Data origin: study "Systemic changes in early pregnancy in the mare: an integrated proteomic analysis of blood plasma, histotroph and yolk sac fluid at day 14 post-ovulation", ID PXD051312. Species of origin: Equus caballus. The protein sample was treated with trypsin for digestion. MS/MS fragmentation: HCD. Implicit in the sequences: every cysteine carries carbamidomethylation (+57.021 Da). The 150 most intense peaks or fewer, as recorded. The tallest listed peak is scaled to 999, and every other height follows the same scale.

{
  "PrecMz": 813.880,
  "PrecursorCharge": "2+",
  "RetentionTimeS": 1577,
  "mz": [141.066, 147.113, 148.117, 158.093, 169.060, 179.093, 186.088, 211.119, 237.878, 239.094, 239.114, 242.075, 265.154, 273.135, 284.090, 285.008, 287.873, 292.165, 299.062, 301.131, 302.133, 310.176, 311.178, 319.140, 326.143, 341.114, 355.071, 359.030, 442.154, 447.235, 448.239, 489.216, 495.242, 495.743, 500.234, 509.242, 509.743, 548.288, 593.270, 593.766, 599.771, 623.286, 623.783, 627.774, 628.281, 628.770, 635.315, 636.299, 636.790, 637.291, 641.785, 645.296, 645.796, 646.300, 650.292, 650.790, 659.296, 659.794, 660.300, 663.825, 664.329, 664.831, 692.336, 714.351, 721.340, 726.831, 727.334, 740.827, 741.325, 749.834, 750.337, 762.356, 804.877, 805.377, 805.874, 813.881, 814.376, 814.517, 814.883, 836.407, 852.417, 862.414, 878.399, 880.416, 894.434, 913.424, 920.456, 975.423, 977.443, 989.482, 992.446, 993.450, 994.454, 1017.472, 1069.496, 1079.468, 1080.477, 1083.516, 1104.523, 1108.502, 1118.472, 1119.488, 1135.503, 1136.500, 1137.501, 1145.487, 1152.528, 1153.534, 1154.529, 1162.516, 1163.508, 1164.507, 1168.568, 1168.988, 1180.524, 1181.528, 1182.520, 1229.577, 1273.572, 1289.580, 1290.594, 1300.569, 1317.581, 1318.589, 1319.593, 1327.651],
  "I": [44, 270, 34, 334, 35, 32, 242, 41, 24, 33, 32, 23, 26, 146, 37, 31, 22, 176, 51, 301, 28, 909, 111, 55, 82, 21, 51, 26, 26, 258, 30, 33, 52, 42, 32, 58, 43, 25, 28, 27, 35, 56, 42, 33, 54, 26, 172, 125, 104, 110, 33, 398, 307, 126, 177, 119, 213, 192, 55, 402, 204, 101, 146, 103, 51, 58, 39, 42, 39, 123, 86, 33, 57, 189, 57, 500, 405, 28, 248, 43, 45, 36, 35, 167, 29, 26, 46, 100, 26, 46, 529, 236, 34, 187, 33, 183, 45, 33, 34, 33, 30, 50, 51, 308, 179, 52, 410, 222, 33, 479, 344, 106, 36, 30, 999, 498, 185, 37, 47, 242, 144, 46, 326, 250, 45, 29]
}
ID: NADGTVRYDSTHYK (prob. 99%)
Chemical formula: C69H103N21O25
Theoretical neutral mass: 1625.7434 Da
Share of listed intensity explained: 67%
Bond coverage: 10 of 13
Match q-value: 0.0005
Residues whose order the peaks leave open: N1-A2, G4-T5, Y8-D9
Matched peaks: y1 = 147.113 | y1 M+1 = 148.117 | a2 = 158.093 | b2-NH3 = 169.060 | b2 = 186.088 | int TH-CO = 211.119 | int TH = 239.114 | int HY-CO = 273.135 | b3-NH3 = 284.090 | y2-H2O = 292.165 | int HY = 301.131 | int HY M+1 = 302.133 | y2 = 310.176 | y2 M+1 = 311.178 | b5-NH3 = 442.154 | y3 = 447.235 | y3 M+1 = 448.239 | y4 = 548.288 | y5 = 635.315 | b12-H2O^2 = 650.292 | b12-H2O^2 M+1 = 650.790 | b12^2 = 659.296 | b12^2 M+1 = 659.794 | b12^2 M+2 = 660.300 | y11^2 = 663.825 | y11^2 M+1 = 664.329 | y11^2 M+2 = 664.831 | b7 = 714.351 | y12^2 = 721.340 | b13^2 = 740.827 | b13^2 M+1 = 741.325 | prec-H2O^2 = 804.877 | prec^2 = 813.881 | prec^2 M+1 = 814.376 | prec^2 M+2 = 814.883 | b9-NH3 = 975.423 | b9 = 992.446 | b9 M+1 = 993.450 | b9 M+2 = 994.454 | y8 = 1069.496 | b10 = 1079.468 | b10 M+1 = 1080.477 | a11 = 1152.528 | a11 M+1 = 1153.534 | a11 M+2 = 1154.529 | b11-H2O = 1162.516 | y9 = 1168.568 | b11 = 1180.524 | b11 M+1 = 1181.528 | a12 = 1289.580 | a12 M+1 = 1290.594 | b12 = 1317.581 | b12 M+1 = 1318.589 | b12 M+2 = 1319.593